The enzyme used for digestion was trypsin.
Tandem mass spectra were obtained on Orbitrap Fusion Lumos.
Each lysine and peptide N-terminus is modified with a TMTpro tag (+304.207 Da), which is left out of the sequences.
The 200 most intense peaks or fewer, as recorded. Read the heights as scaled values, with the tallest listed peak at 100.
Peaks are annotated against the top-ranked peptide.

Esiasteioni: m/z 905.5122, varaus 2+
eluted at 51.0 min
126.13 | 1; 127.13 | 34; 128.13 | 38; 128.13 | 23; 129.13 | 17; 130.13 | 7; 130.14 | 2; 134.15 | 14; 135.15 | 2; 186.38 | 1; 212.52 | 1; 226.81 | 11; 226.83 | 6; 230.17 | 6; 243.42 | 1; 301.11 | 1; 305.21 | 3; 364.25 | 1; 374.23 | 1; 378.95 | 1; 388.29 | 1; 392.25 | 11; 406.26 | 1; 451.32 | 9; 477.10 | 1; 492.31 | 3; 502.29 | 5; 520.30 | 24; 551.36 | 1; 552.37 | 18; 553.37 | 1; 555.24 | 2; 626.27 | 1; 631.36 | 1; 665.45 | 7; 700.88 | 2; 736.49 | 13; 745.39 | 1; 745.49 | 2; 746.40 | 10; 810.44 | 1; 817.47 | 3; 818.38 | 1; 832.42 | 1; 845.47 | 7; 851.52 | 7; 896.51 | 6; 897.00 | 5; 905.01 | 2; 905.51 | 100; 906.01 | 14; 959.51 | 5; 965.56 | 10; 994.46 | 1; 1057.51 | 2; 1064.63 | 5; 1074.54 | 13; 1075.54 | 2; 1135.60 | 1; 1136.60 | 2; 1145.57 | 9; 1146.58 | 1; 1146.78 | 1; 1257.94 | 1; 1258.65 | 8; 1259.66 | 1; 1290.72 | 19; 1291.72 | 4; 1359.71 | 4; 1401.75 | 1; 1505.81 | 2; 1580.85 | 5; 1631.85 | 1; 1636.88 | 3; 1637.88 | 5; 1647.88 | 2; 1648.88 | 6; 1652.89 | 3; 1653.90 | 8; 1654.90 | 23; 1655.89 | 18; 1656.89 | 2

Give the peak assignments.
126.13 reporter, 127.13 reporter, 128.13 reporter, 128.13 reporter, 129.13 reporter, 130.13 reporter, 130.14 reporter, 134.15 reporter, 135.15 reporter, 301.11 internal-NDA, 305.21 whole tag, 364.25 a1, 392.25 b1, 451.32 y1, 492.31 a2, 502.29 b2-18, 520.30 b2, 552.37 y2, 553.37 y2 isotope, 555.24 internal-PEVND, 626.27 internal-PEVNDA, 665.45 y3, 700.88 y10-18(2+), 736.49 y4, 746.40 b4, 817.47 a5, 845.47 b5, 851.52 y5, 896.51 parent-18(2+), 897.00 parent-18(2+) isotope, 905.51 parent(2+), 906.01 parent(2+) isotope, 959.51 b6, 965.56 y6, 1057.51 b7-17, 1064.63 y7, 1074.54 b7, 1075.54 b7 isotope, 1145.57 b8, 1146.58 b8 isotope, 1258.65 b9, 1259.66 b9 isotope, 1290.72 y9, 1291.72 y9 isotope, 1359.71 b10, 1401.75 y10-17

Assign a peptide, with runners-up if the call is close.
SQPEVNDAITK - secure, 99%

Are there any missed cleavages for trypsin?
Count: 0.

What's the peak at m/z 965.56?
That's y6 at m/z 965.56, in other words the last 6 residues (NDAITK), charge 1+.